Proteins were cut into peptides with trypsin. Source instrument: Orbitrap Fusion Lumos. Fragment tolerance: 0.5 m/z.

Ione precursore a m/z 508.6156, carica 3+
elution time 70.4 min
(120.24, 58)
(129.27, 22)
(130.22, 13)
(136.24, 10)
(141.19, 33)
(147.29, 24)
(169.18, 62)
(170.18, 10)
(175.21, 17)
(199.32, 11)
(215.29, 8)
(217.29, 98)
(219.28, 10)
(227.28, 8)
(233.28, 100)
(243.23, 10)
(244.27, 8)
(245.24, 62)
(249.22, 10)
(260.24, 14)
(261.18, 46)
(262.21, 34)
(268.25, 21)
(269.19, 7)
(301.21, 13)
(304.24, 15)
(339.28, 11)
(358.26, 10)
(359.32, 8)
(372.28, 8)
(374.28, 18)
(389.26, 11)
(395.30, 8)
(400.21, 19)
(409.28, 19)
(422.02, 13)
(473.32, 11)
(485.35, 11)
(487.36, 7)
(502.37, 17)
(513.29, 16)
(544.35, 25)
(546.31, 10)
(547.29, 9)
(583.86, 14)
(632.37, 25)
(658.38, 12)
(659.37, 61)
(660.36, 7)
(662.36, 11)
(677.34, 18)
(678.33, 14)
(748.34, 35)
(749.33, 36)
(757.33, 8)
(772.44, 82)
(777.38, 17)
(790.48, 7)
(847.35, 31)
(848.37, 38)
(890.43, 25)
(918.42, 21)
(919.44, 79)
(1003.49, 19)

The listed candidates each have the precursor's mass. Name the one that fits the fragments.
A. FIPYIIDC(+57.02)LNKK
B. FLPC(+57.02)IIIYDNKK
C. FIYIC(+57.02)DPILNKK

Candidate A, FIPYIIDC(+57.02)LNKK. b and y ions matched in the spectrum: 11 for A, 6 for B and 5 for C.

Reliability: very strong, 99%
Ions assigned: 120.24 is immonium F | 136.24 is immonium Y | 147.29 is y1 | 233.28 is a2 | 243.23 is b2-H2O | 261.18 is b2 | 358.26 is b3 | 372.28 is y3-NH3 | 374.28 is b6++ | 389.26 is y3 or y6++ | 422.02 is y10+++ | 485.35 is y4-NH3 | 502.37 is y4 or y8++ | 583.86 is y9++ | 632.37 is y10++ | 662.36 is y5 | 777.38 is y6 | 890.43 is y7 | 1003.49 is y8